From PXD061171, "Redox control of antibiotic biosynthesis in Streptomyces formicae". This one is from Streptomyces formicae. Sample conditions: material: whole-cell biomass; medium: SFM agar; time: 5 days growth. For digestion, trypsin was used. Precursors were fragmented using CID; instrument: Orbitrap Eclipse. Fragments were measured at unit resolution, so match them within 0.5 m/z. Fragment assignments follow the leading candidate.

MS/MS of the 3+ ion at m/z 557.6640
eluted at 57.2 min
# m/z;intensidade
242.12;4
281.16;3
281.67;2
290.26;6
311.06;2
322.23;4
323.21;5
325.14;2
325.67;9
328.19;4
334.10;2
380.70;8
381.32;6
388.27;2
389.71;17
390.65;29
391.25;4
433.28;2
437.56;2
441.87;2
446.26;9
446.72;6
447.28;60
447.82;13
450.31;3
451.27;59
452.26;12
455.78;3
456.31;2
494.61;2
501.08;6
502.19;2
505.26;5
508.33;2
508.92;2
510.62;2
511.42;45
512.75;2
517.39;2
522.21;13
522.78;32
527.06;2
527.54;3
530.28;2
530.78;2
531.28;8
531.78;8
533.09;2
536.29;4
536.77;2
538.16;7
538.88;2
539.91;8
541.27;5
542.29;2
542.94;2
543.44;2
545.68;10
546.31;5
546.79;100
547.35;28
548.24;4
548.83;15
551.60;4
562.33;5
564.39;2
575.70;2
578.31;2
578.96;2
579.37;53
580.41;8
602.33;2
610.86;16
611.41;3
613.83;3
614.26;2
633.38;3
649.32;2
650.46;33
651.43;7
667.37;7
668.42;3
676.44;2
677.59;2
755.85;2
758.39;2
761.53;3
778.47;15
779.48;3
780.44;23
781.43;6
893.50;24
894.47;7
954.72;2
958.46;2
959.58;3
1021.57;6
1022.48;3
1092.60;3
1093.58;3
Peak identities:
325.67	y3^2+
389.71	y4^2+
390.65	b4^2+
433.28	y1-H2O
446.26	y5^2+
447.28	b5^2+
451.27	y1
511.42	b6^2+
522.21	b2-NH3
546.79	b7^2+
562.33	y2-NH3
579.37	y2
580.41	y2 M+1
610.86	b8^2+ or y8^2+
633.38	y3-NH3
649.32	b3-H2O
650.46	y3
651.43	y3 M+1
667.37	b3
668.42	b3 M+1
778.47	y4
779.48	y4 M+1
780.44	b4
781.43	b4 M+1
893.50	b5
894.47	b5 M+1
1021.57	b6
1022.48	b6 M+1
1092.60	b7
1093.58	b7 M+1
Suggested sequence: [TMTpro]-M[Oxidation]SQLLQAQK[TMTpro] [0.99]
Modifications: a TMTpro tag on the N-terminus, oxidation on M1 and a TMTpro tag on K9
Calculated mass: 1669.9682 Da
Cleavages seen: 6 of 8
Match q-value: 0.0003
From protein: Ribose ABC transporter, periplasmic ribose-binding protein RbsB (KY5_6928, A0A291QKB2)
Location: 228-236
Neutral mass: 1669.970 Da
Residues whose order the peaks leave open: M1-Q3